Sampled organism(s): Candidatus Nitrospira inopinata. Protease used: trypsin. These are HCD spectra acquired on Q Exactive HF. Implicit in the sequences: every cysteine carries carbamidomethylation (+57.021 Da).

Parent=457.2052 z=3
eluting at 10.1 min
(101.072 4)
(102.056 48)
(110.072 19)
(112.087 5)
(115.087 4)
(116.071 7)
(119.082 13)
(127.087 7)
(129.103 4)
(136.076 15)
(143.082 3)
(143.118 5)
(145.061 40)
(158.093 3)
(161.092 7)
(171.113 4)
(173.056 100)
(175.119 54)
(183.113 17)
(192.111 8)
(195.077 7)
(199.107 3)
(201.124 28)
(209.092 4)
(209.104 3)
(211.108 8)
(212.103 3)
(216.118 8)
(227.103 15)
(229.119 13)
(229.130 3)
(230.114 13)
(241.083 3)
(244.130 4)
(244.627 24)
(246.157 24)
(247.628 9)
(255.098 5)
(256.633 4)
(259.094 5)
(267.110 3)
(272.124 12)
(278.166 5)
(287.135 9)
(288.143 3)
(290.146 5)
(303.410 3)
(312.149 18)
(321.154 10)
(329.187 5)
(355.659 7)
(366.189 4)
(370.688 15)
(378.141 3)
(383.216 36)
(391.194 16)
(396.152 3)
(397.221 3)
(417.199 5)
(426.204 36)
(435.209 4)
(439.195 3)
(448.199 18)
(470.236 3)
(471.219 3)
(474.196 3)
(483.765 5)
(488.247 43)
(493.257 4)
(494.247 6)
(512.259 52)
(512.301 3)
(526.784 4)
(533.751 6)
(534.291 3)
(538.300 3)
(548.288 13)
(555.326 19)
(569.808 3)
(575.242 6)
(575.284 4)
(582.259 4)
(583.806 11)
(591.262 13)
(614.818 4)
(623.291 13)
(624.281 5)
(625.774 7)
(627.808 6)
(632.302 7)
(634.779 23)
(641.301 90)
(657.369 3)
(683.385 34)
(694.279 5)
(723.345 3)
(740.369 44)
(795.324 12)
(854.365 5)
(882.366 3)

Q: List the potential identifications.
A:
1. TSDRDYGSPTDR	firm, 99%

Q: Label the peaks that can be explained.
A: 175.12 y_1 | 488.25 y_4 | 244.63 y_4^2 | 634.78 y_11^2 | 391.19 y_3 | 136.08 Imm-Y | 591.26 y_10^2 | 795.32 b_7 | 161.09 a_2 | 625.77 y_11-H2O^2 | 632.30 y_6 | 533.75 y_9^2 | 575.24 b_5 | 854.37 a_8 | 290.15 y_2 | 112.09 Imm-R-NH3 | 582.26 y_10-H2O^2 | 575.28 y_5 | 288.14 y_5^2 | 474.20 SDRD internal | 471.22 y_4-NH3 | 470.24 y_4-H2O | 158.09 y_1-NH3 | 882.37 b_8